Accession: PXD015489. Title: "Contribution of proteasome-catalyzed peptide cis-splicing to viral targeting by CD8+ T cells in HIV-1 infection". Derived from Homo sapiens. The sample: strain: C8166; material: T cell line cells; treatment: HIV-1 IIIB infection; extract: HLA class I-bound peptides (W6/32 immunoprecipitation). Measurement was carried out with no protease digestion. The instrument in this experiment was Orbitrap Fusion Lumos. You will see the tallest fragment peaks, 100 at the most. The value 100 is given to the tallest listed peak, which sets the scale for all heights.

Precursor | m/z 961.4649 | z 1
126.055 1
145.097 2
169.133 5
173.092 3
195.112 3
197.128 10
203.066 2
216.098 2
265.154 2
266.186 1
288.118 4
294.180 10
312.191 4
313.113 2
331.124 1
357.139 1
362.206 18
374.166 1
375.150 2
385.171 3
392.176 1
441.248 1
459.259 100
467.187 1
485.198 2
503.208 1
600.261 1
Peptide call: TADSQPPVF, almost certain
Theoretical neutral mass: 960.4553 Da
Matched intensity: 93%
Backbone bonds with an ion: 6 of 8
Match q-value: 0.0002
Observed mass: 960.458 Da
Order taken from the database: T1-A2, V8-F9
Assignments:
* 265.154 = y2
* 362.206 = y3
* 459.259 = y4
* 173.092 = b2
* 288.118 = b3
* 375.150 = b4
* 503.208 = b5
* 600.261 = b6
* 441.248 = y4-H2O
* 357.139 = b4-H2O
* 485.198 = b5-H2O
* 145.097 = a2
* 169.133 = int. PV-CO
* 195.112 = int. PP
* 197.128 = int. PV
* 203.066 = int. DS
* 216.098 = int. SQ
* 294.180 = int. PPV
* 313.113 = int. DSQ-H2O
* 331.124 = int. DSQ